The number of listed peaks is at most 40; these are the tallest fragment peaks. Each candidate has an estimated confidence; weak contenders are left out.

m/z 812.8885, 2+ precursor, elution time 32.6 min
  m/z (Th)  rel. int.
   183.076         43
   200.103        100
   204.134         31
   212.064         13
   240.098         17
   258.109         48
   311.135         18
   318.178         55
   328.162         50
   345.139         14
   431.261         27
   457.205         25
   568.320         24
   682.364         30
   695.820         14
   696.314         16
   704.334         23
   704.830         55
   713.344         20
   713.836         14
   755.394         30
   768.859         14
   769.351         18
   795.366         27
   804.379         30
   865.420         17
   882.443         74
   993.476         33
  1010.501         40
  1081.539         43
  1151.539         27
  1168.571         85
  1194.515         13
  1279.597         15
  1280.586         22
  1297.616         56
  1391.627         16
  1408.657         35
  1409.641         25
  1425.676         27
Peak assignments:
| m/z | ion |
|---|---|
| 204.134 | y2 |
| 318.178 | y3 |
| 431.261 | y4 |
| 568.320 | y5 |
| 682.364 | y6 |
| 882.443 | y8 |
| 1010.501 | y9 |
| 1081.539 | y10 |
| 1168.571 | y11 |
| 1297.616 | y12 |
| 1425.676 | y13 |
| 713.344 | y13^2 |
| 200.103 | b2 |
| 328.162 | b3 |
| 457.205 | b4 |
| 1194.515 | b11 |
| 865.420 | y8-17 |
| 993.476 | y9-17 |
| 1151.539 | y11-17 |
| 1279.597 | y12-18 |
| 1280.586 | y12-17 |
| 1408.657 | y13-17 |
| 704.334 | y13-18^2 |
| 704.830 | y13-17^2 |
| 768.859 | y14-17^2 |
| 183.076 | b2-17 |
| 311.135 | b3-17 |
| 804.379 | parent-17^2 |
| 240.098 | internal QE-18 |
| 258.109 | internal QE |
| 345.139 | internal QES |
Suggested sequence: AQQESAQAENHLNGK [almost certain]
Modified residues: none | Chemical formula: C65H105N23O26 | Theoretical neutral mass: 1623.7601 Da | Mass error: +1.4 ppm | Matched intensity: 87% | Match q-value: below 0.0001 | Protein match: Intraflagellar transport protein 43 homolog (IFT43, Q96FT9) | Position in protein: 26-40 | Precursor neutral mass: 1623.762 Da

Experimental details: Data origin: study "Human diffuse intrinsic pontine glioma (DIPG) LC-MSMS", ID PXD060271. Derived from Homo sapiens. Digested with trypsin. Instrument = Q Exactive HF; fragmentation = HCD.